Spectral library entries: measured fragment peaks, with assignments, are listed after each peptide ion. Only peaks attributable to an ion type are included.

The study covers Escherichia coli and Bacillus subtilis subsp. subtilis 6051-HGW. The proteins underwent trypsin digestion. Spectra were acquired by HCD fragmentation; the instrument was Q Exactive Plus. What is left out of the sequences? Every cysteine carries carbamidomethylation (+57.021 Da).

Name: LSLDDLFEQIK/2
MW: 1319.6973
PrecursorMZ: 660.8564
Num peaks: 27
120.0810 9 immonium F
129.1018 5 y1-H2O
130.0863 7 y1-NH3
147.1129 21 y1
173.1282 95 a2
183.1127 9 b2-H2O
201.1232 100 b2
229.1177 22 int. LD
260.1959 7 y2
277.1171 7 int. FE
296.1975 16 b3-H2O
316.1496 8 int. SLD
344.1447 21 int. LDD
370.2428 5 y3-H2O
371.2267 5 y3-NH3
388.2538 6 y3
405.1761 18 int. FEQ
429.2354 5 b4
499.2824 6 y4-H2O
517.2974 27 y4
544.2613 10 b5
664.3666 59 y5
777.4546 32 y6
892.4760 60 y7
1007.5045 79 y8
1120.5907 46 y9
1207.6207 41 y10
Confidence: 99%